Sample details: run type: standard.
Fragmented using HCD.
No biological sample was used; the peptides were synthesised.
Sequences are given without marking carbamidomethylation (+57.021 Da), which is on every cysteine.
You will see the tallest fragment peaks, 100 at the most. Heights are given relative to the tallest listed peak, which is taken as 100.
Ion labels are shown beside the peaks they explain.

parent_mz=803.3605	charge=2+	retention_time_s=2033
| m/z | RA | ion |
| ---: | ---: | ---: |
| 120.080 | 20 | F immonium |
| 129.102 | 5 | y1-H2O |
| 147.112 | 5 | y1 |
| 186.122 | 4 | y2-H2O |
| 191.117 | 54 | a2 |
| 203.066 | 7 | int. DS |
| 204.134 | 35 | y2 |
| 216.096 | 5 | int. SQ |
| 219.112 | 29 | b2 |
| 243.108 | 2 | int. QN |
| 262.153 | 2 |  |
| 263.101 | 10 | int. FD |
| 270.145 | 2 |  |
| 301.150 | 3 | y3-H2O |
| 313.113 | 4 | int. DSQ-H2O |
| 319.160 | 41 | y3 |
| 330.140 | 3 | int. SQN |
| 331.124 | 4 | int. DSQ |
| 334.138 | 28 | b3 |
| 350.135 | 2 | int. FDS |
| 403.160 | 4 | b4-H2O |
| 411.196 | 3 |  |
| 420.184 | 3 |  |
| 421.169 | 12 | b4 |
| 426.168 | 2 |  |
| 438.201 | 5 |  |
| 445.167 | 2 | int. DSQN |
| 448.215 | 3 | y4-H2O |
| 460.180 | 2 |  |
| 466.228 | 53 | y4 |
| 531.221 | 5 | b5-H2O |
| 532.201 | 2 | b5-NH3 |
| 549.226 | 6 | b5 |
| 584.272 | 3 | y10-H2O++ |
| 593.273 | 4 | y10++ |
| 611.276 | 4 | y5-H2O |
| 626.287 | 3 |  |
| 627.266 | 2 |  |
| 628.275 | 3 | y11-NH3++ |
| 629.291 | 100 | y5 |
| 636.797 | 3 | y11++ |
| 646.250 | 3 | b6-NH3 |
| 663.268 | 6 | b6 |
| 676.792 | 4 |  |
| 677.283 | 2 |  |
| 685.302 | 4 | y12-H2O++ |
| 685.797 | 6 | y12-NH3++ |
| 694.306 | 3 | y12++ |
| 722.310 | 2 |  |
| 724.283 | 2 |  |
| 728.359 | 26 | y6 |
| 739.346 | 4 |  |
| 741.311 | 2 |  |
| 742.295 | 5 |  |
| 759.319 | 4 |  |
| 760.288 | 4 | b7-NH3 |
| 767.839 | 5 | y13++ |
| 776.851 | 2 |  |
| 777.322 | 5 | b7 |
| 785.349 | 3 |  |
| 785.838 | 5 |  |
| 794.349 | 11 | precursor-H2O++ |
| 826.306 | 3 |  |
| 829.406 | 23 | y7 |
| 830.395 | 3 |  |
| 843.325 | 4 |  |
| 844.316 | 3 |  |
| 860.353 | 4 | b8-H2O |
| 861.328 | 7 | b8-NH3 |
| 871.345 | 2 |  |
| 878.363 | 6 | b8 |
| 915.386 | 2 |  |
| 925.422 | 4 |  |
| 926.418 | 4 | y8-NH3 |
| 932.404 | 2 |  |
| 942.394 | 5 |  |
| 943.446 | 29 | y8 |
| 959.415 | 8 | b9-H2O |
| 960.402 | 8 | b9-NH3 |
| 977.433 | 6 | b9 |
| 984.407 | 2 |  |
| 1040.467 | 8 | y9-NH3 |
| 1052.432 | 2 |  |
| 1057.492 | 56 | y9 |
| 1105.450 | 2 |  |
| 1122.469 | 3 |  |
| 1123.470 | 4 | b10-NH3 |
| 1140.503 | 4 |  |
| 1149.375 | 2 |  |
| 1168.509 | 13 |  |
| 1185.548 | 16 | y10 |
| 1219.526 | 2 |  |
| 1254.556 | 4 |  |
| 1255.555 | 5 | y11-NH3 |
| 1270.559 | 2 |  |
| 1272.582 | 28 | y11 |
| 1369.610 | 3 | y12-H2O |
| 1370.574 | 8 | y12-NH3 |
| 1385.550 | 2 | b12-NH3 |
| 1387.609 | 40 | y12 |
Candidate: AFDSQNNTVYFDGK, probability 0.99
Monoisotopic mass: 1604.7107 Da
Mass error: -2.6 ppm
Matched intensity: 86%
Backbone bonds with an ion: 13 of 13
Observed mass: 1604.706 Da